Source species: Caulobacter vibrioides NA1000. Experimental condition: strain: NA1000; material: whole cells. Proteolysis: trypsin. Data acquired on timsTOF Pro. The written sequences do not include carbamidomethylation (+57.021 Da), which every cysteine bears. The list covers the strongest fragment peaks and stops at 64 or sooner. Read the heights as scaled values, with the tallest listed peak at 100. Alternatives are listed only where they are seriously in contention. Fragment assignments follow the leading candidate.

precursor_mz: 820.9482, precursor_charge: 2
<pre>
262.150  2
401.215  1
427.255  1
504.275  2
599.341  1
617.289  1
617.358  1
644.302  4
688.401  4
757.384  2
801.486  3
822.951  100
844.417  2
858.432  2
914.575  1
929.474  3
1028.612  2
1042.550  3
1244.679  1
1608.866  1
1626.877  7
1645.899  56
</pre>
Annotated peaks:
m/z 427.255: b4
m/z 599.341: b6
m/z 644.302: y5
m/z 757.384: y6
m/z 858.432: y7
m/z 929.474: y8
m/z 1042.550: y9
Top hit: LALETALATLPEDQR [fairly confident]
Modifications: none; Calculated monoisotopic mass: 1639.8781 Da; Intensity explained: 8%; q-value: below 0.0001; From protein: RNA polymerase sigma factor (CCNA_01718, A0A0H3C8T2); Location: 111-125